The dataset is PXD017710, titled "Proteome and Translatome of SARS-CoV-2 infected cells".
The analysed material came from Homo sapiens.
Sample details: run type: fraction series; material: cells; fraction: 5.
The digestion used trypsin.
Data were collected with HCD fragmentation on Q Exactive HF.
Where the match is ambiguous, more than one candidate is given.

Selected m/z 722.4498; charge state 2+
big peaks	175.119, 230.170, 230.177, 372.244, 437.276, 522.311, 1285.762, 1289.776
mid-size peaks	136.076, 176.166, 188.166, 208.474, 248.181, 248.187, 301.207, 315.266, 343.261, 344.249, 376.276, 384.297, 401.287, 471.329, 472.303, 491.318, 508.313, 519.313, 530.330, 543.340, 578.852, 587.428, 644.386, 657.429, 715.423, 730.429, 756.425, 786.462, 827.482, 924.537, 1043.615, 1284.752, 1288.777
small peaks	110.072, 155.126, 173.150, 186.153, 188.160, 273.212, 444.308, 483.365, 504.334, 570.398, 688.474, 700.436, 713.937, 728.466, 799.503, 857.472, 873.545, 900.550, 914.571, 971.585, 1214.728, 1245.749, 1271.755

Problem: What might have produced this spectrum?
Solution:
  [TMT6plex]-K[TMT6plex]TPEELLR	near certain

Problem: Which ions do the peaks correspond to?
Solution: {"y1": 175.119, "y3": 401.287, "y4": 530.330, "y6": 756.425, "y7": 857.472, "b1": 587.428, "b2": 688.474, "b4": 914.571, "b5": 1043.615, "b5(2+)": 522.311, "b6(2+)": 578.852, "p-NH3(2+)": 713.937, "cleaved tag": 230.170}